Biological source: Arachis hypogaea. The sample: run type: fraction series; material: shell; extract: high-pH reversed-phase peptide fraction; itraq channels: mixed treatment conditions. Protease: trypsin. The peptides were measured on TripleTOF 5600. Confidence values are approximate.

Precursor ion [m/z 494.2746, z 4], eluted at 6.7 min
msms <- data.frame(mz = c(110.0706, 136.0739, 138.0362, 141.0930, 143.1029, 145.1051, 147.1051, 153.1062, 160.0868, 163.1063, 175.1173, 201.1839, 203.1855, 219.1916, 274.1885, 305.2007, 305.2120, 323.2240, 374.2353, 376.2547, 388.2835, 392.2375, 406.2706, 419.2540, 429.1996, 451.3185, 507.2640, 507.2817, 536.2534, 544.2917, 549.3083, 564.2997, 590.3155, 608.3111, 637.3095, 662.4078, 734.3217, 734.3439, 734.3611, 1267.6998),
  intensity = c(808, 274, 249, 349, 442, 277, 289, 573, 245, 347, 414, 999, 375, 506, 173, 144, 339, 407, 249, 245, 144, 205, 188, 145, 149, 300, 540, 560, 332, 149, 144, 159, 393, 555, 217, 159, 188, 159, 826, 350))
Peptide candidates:
- [+304.2054]-SDTVTK[+304.2054]PTETMR (99%)
Theoretical neutral mass: 1973.0713 Da
Error: -1.0 ppm
Matched intensity: 26%
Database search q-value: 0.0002
Fragment matches:
* 175.12 = y1
* 305.21 = tag ion
* 392.24 = b1
* 507.26 = b2
* 536.25 = y4
* 590.32 = b3-H2O
* 608.31 = b3
* 637.31 = y5
* 734.34 = y6
* 1267.70 = y8